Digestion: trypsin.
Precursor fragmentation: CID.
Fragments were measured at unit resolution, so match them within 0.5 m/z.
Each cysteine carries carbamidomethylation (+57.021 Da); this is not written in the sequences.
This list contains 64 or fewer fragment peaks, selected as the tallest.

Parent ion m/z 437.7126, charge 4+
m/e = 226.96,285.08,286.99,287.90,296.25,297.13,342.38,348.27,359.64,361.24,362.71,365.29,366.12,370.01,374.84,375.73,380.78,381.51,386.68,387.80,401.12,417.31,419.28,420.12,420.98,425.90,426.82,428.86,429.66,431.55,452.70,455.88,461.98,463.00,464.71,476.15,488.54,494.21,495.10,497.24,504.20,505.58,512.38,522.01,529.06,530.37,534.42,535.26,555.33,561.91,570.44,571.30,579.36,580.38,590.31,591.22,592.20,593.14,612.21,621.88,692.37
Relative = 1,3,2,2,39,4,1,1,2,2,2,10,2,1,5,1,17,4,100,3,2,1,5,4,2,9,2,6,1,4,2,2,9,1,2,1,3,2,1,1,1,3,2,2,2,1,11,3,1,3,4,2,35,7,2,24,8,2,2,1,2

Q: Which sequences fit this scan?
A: FHKEEEKNDPEFAK
Probability correct: 99%
Competing matches: n/a

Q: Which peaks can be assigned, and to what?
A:
386.68,b9(3+)
296.25,y5(2+)
579.36,b9(2+)
591.22,y5
534.42,y13(3+)
365.29,y3
461.98,b11(3+)
592.20,y5+i
285.08,b2
366.12,y3+i

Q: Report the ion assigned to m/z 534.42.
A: m/z: 534.42 | Ion: y13(3+) | Description: the last 13 residues (HKEEEKNDPEFAK), charge 3+

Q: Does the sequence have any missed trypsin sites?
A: 2; cleavage was missed after K3 and K7.

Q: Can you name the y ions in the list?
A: y3, y5 and y13.

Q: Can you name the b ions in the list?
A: b2, b9 and b11.